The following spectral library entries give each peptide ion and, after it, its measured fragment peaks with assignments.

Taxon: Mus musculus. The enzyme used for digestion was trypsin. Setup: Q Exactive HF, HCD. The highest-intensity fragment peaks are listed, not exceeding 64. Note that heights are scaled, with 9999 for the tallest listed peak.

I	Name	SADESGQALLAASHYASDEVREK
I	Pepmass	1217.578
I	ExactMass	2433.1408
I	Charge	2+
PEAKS
1209.0651 / 9999 precursor-NH3 2+
1462.6880 / 6966 y13
1320.6198 / 6509 y11
1575.7686 / 5415 y14
1391.6504 / 5375 y12
660.3647 / 4863 y5
1233.5825 / 4279 y10
301.3071 / 4127
1208.5836 / 4065 precursor-H2O 2+
1081.0271 / 3891 y20 2+
1154.0452 / 3717
1096.5265 / 3523 y9
859.3821 / 3324 b9
135.3347 / 3277
933.4586 / 2941 y8
1392.6356 / 2847
746.2891 / 2692 b8
1688.8188 / 2678
1016.4976 / 2663 y19 2+
862.4179 / 2469 y7
1759.8671 / 2438 y16
135.2790 / 2430
531.3239 / 2257 y4
1154.5243 / 2081
1153.5454 / 2073
1689.8613 / 1904
728.2787 / 1898 b8-H2O
972.9813 / 1867 y18 2+
880.4481 / 1848 y16 2+
1144.5227 / 1774 b22 2+
301.3507 / 1771
1501.6814 / 1769 b15
1774.7621 / 1703 b18
841.3563 / 1571 b9-H2O
972.4573 / 1561 b10
135.3474 / 1518
135.3913 / 1456
701.9559 / 1357
1080.5043 / 1329
1760.8317 / 1329
1072.0153 / 1299 y20-H2O 2+
775.3904 / 1280 y6
867.4993 / 1200
168.0650 / 1193
675.2530 / 1165 b7
1199.5647 / 1118
1339.6340 / 1059
204.0864 / 1057
1138.5369 / 1042 y21 2+
1043.4974 / 1037 b11
845.4230 / 1037
814.3596 / 1017
432.2572 / 981 y3
1338.6161 / 967 b14
1334.5474 / 953
403.1448 / 949 b4
657.2421 / 924 b7-H2O
135.4017 / 899
1114.5153 / 874 b12
964.4738 / 833 y18-NH3 2+
1577.7461 / 832
262.3892 / 798
490.1803 / 721 b5
648.8649 / 712
Conf.: 0.99